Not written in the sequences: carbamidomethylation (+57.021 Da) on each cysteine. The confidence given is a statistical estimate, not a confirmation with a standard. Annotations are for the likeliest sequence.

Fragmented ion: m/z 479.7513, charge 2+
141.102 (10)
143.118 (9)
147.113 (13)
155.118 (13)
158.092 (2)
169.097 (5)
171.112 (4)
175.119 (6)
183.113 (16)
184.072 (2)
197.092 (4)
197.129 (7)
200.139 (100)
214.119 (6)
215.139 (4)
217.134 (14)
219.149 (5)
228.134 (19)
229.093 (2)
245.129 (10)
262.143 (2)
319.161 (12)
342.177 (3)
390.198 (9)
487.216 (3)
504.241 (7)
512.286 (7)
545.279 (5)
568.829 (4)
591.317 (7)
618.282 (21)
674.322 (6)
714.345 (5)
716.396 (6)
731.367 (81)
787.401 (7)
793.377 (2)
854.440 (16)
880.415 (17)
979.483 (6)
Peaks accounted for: 147.113 [y1]; 200.139 [a2]; 228.134 [b2]; 229.093 [internal NN]; 262.143 [y2]; 319.161 [y3]; 342.177 [internal LNN]; 390.198 [y4]; 487.216 [y5-NH3]; 504.241 [y5]; 618.282 [y6]; 714.345 [y7-NH3]; 731.367 [y7]
Matches:
#1 NILNNAGDK | very strong, 99%
Error: +0.1 ppm; Share of listed intensity explained: 58%; Backbone bonds with an ion: 7 of 8; Precursor neutral mass: 957.488 Da; Order not fixed by the main ion series: N1-I2

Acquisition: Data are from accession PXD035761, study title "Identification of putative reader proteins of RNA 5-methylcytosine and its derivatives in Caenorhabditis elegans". Biological source: Caenorhabditis elegans. Recorded for this sample: material: whole worm lysate, RNA bait pulldown; time: gravid adult; medium: NGM plates with E. coli HB101. Protease: trypsin. Acquisition was done on Q Exactive. The peak lists were processed by MaxQuant, which moves fragments of known charge to their 1+ m/z.